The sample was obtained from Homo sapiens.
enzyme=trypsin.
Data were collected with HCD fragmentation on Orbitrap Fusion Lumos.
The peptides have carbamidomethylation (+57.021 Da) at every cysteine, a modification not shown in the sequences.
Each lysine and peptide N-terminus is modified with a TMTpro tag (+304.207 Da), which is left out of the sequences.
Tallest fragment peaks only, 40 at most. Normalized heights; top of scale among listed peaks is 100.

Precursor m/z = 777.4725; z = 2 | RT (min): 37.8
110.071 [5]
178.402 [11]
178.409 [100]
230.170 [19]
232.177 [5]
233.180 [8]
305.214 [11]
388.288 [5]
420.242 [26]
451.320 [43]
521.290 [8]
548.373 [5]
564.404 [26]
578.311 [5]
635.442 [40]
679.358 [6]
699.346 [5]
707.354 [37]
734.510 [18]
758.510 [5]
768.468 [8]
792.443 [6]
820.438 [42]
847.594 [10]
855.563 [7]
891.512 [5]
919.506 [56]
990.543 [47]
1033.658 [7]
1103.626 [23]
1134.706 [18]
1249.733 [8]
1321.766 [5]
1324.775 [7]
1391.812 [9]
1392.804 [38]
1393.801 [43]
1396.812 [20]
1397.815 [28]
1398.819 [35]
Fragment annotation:
451.320	y1
564.404	y2
635.442	y3
734.510	y4
847.594	y5
1033.658	y7
1134.706	y8
420.242	b1
521.290	b2
578.311	b3
707.354	b4
820.438	b5
919.506	b6
990.543	b7
1103.626	b8
679.358	a4
792.443	a5
891.512	a6
768.468	precursor-H2O^2+
305.214	whole tag
Proposed sequence: DTGELVALK [0.99]
PTMs: only the fixed ones
Monoisotopic mass: 1552.9322 Da
Bond coverage: 8 of 8
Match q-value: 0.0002
Taxon: Homo sapiens
Measured neutral mass: 1552.930 Da
Residues whose order the peaks leave open: none